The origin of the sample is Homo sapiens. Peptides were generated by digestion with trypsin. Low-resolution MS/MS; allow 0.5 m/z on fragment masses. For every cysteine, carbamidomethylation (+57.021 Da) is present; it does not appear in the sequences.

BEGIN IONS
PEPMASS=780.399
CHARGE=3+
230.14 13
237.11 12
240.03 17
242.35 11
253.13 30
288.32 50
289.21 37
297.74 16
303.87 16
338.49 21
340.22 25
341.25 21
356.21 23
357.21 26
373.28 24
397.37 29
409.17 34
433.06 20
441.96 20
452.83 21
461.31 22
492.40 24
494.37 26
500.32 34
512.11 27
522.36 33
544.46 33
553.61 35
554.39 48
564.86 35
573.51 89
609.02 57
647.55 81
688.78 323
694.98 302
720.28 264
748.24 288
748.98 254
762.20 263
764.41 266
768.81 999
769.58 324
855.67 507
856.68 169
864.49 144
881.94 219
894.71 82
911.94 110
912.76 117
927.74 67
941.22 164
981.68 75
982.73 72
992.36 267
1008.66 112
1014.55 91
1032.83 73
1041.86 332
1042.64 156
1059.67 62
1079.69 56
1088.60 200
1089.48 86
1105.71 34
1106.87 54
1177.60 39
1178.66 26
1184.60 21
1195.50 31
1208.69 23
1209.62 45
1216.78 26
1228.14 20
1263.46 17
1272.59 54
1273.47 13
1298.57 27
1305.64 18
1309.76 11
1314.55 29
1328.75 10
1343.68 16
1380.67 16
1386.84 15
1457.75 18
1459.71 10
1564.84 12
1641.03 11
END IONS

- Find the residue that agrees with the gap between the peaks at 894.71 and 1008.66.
  The gap is 113.95, which matches asparagine (N), residue mass 114.04.

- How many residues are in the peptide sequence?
  19 residues long.

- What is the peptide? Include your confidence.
  QEVCIHDLQAHNKEIYTIK (prob. 0.99)

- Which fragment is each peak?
  340.22 [b3-NH3] | 357.21 [b3] | 441.96 [b7++] | 500.32 [b4-NH3] | 573.51 [y9++] | 609.02 [y10++] | 694.98 [y17+++] | 855.67 [y14++] | 864.49 [b7-H2O] | 894.71 [y7] | 911.94 [y15++] | 992.36 [y16++] | 1008.66 [y8] | 1041.86 [y17++] | 1177.60 [b10-NH3] | 1178.66 [b10-NH3 isotope] | 1216.78 [y10]

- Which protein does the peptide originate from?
  F-box-like/WD repeat-containing protein TBL1X (TBL1X, O60907), residues 443 to 461.